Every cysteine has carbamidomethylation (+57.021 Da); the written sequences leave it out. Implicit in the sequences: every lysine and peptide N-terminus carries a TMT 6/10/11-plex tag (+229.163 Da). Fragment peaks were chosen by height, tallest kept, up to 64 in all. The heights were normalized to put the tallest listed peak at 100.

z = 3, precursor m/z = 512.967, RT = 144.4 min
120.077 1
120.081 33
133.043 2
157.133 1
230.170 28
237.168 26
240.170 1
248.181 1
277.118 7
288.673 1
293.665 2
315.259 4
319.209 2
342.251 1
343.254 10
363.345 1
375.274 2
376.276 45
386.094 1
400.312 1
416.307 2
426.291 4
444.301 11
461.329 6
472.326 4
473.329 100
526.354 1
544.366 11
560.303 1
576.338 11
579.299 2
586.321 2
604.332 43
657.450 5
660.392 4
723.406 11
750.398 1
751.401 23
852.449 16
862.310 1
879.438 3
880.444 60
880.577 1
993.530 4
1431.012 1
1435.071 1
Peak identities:
ion	m/z
y1	376.276
y2	473.329
y2^2	237.168
y3	544.366
y4	657.450
b1	343.254
b2	444.301
b3	604.332
b4	751.401
b5	880.444
b6	993.530
y3-H2O	526.354
b2-H2O	426.291
b3-H2O	586.321
a1	315.259
a2	416.307
a3	576.338
a4	723.406
a5	852.449
int FE	277.118
immonium F	120.081
immonium C(cam)	133.043
whole tag	230.170
Proposed sequence: LTCFELAPK (0.99)
PTMs: only the fixed ones; Chemical formula: C65[13C]8H119N13[15N]2O18S; Theoretical neutral mass: 1535.8787 Da; Explained intensity: 92%; Cleavages seen: 8 of 8; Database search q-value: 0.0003; From protein: Gamma-interferon-inducible protein 16 (IFI16, Q16666); Taxon: Homo sapiens; Observed mass: 1535.879 Da; Order taken from the database: none

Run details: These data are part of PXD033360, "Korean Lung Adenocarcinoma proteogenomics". The sample originates from Homo sapiens. Sample conditions: material: lung tissue; clinical group: never-smoker lung adenocarcinoma without EGFR or ALK alteration; extract: tryptic peptides, high-pH reversed-phase fraction, global proteome; fraction: 12. The enzyme used for digestion was trypsin. The fragmentation method was HCD, and the measurements were made on Q Exactive.